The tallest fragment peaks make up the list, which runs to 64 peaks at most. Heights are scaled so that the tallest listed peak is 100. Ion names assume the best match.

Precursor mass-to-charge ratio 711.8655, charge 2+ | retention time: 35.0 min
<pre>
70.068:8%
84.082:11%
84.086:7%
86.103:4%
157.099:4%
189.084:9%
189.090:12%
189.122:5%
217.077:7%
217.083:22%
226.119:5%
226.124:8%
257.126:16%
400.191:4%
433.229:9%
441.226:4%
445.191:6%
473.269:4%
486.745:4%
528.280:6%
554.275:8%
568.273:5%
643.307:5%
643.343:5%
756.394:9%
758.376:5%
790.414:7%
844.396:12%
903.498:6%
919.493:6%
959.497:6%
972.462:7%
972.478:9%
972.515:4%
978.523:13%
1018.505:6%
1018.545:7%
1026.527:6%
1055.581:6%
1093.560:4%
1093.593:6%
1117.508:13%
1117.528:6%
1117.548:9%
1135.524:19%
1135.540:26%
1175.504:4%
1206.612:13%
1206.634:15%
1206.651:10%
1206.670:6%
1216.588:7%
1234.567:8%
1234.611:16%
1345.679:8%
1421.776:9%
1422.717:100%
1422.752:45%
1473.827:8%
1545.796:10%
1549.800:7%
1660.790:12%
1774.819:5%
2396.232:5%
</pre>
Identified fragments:
- 1422.717: p
- 1135.540: b9
- 217.083: b2
- 1234.611: b10
- 978.523: y8
- 1206.612: a10
- 844.396: b7
- 84.082: K-NH3 immonium
- 1206.651: y10
- 189.084: a2
- 972.478: b8
- 1216.588: b10-H2O
- 445.191: b4
- 1117.528: b9-H2O
- 189.122: y2
- 568.273: b9 2+
- 486.745: b8 2+
- 1093.560: y9
Putative IDs:
#1 SEIDQRDKYVGI, near certain, 99%
Mods: none; Elemental formula: C61H99N17O22; Calculated monoisotopic mass: 1421.7151 Da; Precursor error: +1.0 ppm; Intensity explained: 42%; Backbone bonds with an ion: 7 of 11; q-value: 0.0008; From protein: WASH complex subunit 4 (WASHC4, Q2M389); Taxon: Homo sapiens; Neutral mass: 1421.716 Da

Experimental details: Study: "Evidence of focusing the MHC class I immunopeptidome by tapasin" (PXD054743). The material is from Homo sapiens. The sample: strain: LCL 721.220; material: B-lymphoblast cell line; genotype: HLA-B*44:05 with tapasin; extract: MHC class I immunoaffinity purified peptides, acid eluted; fraction: 4. No protease was used to prepare these peptides. Instrument | TripleTOF 5600.